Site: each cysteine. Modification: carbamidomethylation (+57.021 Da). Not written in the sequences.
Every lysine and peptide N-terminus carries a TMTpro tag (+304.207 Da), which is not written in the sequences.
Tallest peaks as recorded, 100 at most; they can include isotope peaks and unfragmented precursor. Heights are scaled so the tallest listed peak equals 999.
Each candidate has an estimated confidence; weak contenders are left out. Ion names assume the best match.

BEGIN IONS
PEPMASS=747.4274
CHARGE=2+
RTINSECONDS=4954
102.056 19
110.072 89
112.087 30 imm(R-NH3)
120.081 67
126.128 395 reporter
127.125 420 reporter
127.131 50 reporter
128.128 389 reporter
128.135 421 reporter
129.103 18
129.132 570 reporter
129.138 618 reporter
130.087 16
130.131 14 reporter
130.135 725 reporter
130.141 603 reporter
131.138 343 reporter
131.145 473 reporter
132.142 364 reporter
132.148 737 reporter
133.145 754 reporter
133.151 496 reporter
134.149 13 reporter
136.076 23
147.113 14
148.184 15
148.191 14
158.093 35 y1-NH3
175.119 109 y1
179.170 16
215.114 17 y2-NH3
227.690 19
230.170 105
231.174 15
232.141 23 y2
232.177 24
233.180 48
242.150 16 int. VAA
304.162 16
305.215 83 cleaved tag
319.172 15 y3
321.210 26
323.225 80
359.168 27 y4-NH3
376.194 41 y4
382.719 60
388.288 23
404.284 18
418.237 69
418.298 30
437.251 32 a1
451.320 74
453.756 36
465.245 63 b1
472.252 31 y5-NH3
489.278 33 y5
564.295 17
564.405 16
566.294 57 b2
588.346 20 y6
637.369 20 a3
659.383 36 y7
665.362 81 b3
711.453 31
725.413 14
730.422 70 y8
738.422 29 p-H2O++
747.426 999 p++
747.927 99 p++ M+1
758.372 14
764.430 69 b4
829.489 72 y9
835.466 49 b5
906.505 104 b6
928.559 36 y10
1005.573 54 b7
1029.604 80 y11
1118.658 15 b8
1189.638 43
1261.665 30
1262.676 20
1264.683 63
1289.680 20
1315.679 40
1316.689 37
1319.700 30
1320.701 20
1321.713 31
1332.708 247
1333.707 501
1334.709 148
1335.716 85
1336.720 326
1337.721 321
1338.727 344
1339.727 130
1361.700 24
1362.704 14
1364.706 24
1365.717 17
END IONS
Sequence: CTVVAAVLGSGR (prob. 99%)
PTMs: only the fixed ones
Chemical formula: C57[13C]7H113N17[15N]2O19S
Precursor error: +3.1 ppm
Bonds covered: 11 of 11
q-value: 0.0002
Protein's organism: Homo sapiens
Measured neutral mass: 1492.840 Da

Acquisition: Conditions of this sample: organism: Homo sapiens; influenza A virus; strain: A549; material: cells; fraction: F14. The peptides come from proteins digested with trypsin. Frag. method: HCD.